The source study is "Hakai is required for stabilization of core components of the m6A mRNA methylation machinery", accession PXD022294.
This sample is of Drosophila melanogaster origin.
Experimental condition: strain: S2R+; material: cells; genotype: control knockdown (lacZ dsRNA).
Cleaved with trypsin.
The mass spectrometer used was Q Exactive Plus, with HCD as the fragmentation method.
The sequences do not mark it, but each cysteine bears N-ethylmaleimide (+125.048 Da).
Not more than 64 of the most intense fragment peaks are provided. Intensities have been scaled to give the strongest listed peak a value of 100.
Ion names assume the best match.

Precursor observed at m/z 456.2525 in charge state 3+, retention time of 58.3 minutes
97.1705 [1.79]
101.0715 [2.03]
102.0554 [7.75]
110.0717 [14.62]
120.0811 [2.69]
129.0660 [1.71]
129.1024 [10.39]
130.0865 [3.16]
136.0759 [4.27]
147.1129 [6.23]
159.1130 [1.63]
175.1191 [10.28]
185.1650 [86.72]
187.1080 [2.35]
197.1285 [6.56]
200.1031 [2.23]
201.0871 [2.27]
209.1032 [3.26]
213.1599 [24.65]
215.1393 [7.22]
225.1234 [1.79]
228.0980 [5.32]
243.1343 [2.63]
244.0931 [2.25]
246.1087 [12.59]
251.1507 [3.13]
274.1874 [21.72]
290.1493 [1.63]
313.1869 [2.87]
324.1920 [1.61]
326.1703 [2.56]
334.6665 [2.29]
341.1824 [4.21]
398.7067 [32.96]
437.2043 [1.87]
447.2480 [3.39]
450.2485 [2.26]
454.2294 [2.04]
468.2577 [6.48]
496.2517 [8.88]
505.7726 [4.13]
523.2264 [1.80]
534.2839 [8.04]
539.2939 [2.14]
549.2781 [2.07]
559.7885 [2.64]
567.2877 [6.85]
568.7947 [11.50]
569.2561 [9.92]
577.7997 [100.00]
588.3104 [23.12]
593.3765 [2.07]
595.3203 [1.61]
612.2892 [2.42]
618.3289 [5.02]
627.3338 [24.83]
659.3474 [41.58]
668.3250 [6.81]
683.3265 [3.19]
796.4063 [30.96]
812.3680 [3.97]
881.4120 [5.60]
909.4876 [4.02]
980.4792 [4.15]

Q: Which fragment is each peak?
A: 101.07: imm(Q), 102.06: imm(E), 110.07: imm(H), 129.07: internal-AG, 159.11: internal-VS-CO, 175.12: y1, 185.17: a2, 187.11: internal-VS, 197.13: internal-TL-H2O, 209.10: internal-HA, 213.16: b2, 215.14: internal-TL, 228.10: internal-SGT-H2O, 246.11: internal-SGT, 251.15: internal-LH, 274.19: y2, 398.71: y7++, 450.25: precursor-H2O+++, 505.77: y9++, 534.28: y10++, 568.79: y11-H2O++, 577.80: y11++, 588.31: y5, 618.33: y12-H2O++, 627.33: y12++, 659.35: y6, 796.41: y7, 909.49: y8

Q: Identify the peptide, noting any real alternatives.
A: IVSGTLHAGQEVR
Conf.: 0.99
Alternatives: -